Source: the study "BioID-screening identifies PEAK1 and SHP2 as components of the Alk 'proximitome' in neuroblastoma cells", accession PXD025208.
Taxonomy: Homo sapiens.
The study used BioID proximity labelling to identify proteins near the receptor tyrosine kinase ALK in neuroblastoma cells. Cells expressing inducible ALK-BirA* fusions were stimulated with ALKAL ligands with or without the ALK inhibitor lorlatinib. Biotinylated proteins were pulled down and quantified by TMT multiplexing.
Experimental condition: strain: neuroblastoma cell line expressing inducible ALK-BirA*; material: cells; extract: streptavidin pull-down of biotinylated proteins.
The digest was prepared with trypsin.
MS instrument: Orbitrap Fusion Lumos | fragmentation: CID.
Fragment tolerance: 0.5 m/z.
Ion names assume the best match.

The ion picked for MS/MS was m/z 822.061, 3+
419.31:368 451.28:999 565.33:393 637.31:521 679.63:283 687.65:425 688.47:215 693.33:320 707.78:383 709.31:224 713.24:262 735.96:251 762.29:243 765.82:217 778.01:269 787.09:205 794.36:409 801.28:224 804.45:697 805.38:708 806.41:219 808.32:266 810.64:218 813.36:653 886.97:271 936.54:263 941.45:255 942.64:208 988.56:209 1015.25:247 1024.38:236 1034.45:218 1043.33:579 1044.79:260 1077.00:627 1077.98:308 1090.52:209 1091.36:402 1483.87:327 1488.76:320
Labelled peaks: 419.31: b1; 451.28: y1; 565.33: y2; 687.65: b10(2+) or y8(2+); 693.33: y3; 762.29: b11(2+); 794.36: y4; 941.45: y5; 1034.45: b7; 1090.52: y6; 1091.36: b8
Peptide: (tmtpro)-NPGGQM(ox)EGPWC(mmts)FTQNK(tmtpro)
Confidence: 98%
Mods: a TMTpro tag on the N-terminus, oxidation on M6, methylthio (MMTS) blocking on C11 and a TMTpro tag on K16
Elemental formula: C94[13C]14H164N24[15N]4O31S3
Intensity explained: 30%
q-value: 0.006
Species: Homo sapiens
Measured neutral mass: 2463.161 Da
Stretches of unproven order: P2-E7, P9-W10